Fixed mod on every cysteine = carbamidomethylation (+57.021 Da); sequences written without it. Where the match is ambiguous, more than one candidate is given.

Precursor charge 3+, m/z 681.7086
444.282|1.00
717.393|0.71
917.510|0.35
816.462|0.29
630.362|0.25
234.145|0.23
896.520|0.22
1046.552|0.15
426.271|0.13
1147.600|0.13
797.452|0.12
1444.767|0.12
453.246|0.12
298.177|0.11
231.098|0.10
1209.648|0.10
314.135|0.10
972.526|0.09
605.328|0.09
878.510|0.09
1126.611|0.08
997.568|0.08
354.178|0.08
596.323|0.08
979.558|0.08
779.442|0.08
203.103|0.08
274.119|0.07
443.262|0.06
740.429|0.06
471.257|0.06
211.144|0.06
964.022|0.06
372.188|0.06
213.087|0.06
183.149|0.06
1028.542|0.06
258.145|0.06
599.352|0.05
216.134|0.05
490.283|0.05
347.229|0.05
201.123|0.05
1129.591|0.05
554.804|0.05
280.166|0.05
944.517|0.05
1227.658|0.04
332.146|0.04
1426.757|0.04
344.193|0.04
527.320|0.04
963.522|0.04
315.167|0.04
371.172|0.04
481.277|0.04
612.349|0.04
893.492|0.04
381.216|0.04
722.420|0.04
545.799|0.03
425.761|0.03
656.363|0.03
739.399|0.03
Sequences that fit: {"VGTGGVKPTVTETVSWPLSK": 0.99}
Modifications: none
Formula: C92H151N23O29
Calculated mass: 2042.1048 Da
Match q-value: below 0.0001
Observed mass: 2042.104 Da
Peak annotations: 183.149 = int(PL-CO), 201.123 = int(TV), 203.103 = int(TE-CO), 211.144 = int(PL), 213.087 = int(TE-H2O), 216.134 = y2-H2O, 231.098 = int(TE), 234.145 = y2, 258.145 = b3, 274.119 = int(SW), 280.166 = int(PTV-H2O), 298.177 = int(PTV), 314.135 = int(TET-H2O), 315.167 = b4, 332.146 = int(TET), 344.193 = a5, 347.229 = y3, 354.178 = b5-H2O, 371.172 = int(SWP), 372.188 = b5, 426.271 = y4-H2O, 443.262 = a6, 444.282 = y4, 453.246 = b6-H2O, 471.257 = b6, 490.283 = b11-H2O²⁺, 554.804 = b12-H2O²⁺, 599.352 = b7, 605.328 = b13-H2O²⁺, 612.349 = y5-H2O, 630.362 = y5, 717.393 = y6, 779.442 = b9-H2O, 797.452 = b9, 816.462 = y7, 878.510 = b10-H2O, 893.492 = y17²⁺, 896.520 = b10, 917.510 = y8, 963.522 = y19-H2O²⁺, 964.022 = y19-NH3²⁺, 972.526 = y19²⁺, 979.558 = b11-H2O, 997.568 = b11, 1028.542 = y9-H2O, 1046.552 = y9, 1126.611 = b12, 1129.591 = y10-H2O, 1147.600 = y10, 1209.648 = b13-H2O, 1227.658 = b13, 1426.757 = y13-H2O, 1444.767 = y13

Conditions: Organism: Thermochaetoides thermophila. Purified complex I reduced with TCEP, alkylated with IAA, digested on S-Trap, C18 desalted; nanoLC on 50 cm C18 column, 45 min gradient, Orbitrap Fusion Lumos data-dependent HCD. Experimental condition: material: purified mitochondrial complex I. The peptides come from proteins digested with trypsin. Acquisition details: instrument Orbitrap Fusion Lumos, fragmentation HCD.